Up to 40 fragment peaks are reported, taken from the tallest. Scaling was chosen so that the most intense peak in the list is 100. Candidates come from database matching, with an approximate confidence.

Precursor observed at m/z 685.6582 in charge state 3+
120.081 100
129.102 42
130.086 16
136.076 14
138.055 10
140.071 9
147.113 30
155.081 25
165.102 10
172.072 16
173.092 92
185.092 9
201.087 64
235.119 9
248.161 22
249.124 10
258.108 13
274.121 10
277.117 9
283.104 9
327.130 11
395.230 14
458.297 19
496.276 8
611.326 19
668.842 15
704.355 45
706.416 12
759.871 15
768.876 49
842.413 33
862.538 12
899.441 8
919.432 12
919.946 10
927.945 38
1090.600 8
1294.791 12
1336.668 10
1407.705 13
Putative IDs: {"AEGNFEADMNNRPLTFTK": "near certain"}
Modifications: none; Precursor mass error: +0.0 ppm; Cleavages seen: 13 of 17; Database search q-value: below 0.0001
Ion assignments: y1 at 147.113, y2 at 248.161, y3 at 395.230, y4 at 496.276, y6 at 706.416, y9 at 1090.600, y10(2+) at 611.326, y11 at 1336.668, y11(2+) at 668.842, y12 at 1407.705, y12(2+) at 704.355, y13(2+) at 768.876, y14(2+) at 842.413, y15(2+) at 899.441, y16(2+) at 927.945, b2 at 201.087, b3 at 258.108, y1-H2O at 129.102, y1-NH3 at 130.086, y13-H2O(2+) at 759.871, y16-NH3(2+) at 919.432, a2 at 173.092, GN internal at 172.072, TF internal at 249.124, FE internal at 277.117, Imm-F at 120.081

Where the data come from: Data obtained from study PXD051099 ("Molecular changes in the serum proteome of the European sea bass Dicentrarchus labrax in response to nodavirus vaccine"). The material is from Dicentrarchus labrax. Conditions of this sample: material: blood serum. The digesting enzyme was trypsin. MS used: Orbitrap Exploris 480.